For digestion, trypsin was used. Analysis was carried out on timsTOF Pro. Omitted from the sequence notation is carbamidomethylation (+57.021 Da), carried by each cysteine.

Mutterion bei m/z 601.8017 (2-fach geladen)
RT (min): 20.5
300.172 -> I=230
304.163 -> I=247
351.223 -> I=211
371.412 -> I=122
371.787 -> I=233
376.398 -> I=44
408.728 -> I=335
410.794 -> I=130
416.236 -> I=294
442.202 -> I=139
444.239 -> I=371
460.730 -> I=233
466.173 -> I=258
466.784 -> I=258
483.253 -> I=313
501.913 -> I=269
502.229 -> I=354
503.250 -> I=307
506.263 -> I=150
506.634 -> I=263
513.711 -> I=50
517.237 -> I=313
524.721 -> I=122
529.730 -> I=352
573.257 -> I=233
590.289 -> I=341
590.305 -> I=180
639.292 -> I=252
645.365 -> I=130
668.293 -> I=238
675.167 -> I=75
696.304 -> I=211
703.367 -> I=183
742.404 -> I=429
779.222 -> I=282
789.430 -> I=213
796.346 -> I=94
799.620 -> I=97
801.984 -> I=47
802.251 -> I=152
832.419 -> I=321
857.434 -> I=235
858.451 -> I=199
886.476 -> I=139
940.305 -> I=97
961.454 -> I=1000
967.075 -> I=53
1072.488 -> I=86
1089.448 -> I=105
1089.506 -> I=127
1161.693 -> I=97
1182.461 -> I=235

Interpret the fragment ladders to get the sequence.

For precursor m/z 601.8017 and charge 2+: neutral mass 1201.589 Da.

For the y series, read from the C-terminus and start from water plus a proton (19.018):
y2 304.163: +285.145 = a gap that could be E + R, or V + W
y4 503.250: +199.087 = a gap that could be A + Q
y5 590.289: +87.039 = S
y6 703.367: +113.078 = L/I
y7 832.419: +129.052 = E
y8 961.454: +129.035 = E
y9 1089.506: +128.052 = Q
The last y ion falls 113.09 short of MH+, which corresponds to L/I

That gives LQEELS<199.087><285.145>; these steps do not settle the rest. L stands for leucine or isoleucine, which have the same mass.

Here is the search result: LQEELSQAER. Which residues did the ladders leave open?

Gap 199.087 -> QA (199.096)
Gap 285.145 -> ER (285.144)
Peptide mass: 1201.594 Da (calculated).

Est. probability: 99%
Marked peaks: 304.163 y2; 503.250 y4; 573.257 y5-NH3; 590.289 y5; 703.367 y6; 832.419 y7; 961.454 y8; 1072.488 y9-NH3; 1089.506 y9